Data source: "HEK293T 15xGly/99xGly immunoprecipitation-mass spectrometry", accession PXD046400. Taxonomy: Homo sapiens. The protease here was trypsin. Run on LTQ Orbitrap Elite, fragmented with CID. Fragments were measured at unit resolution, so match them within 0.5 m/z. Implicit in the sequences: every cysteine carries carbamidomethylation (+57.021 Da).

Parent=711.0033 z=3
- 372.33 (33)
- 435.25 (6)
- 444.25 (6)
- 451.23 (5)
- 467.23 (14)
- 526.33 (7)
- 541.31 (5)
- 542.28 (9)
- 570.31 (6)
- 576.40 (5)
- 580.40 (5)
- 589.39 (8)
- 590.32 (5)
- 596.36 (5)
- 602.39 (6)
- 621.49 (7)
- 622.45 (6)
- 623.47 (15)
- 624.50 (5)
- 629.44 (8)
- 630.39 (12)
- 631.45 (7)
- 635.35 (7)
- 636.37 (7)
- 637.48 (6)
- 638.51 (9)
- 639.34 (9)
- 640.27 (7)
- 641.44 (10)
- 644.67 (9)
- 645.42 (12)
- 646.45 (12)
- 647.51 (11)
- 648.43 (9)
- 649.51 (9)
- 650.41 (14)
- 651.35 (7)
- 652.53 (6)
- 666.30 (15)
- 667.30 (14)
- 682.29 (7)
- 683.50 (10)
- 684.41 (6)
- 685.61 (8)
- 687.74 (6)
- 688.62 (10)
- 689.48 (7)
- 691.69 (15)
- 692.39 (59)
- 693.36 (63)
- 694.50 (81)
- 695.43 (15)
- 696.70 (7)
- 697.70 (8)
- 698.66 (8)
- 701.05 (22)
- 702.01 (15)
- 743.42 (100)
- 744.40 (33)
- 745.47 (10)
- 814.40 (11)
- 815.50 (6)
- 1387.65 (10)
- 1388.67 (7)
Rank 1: GQVGGEIN[Deamidated]VEM[Oxidation]DAAPGVDLSR
Confidence: 35%
Close rivals: GQ[Deamidated]VGGEINVEM[Oxidation]DAAPGVDLSR (prob. 25%)
Precursor neutral mass: 2129.988 Da
Interpreted peaks for the leading candidate: y(5) = 589.39 | y(6) = 646.45 | y(7) = 743.42 | y(7)^2 = 372.33 | y(8) = 814.40 | y(13)^2 = 688.62 | b(7) = 641.44 | b(14)^2 = 694.50 | y(6)-NH3 = 629.44 | b(13)-H2O^2 = 650.41 | b(7)-H2O or b(12)^2 = 623.47 | y(7) 13C = 744.40 | y(8) 13C = 815.50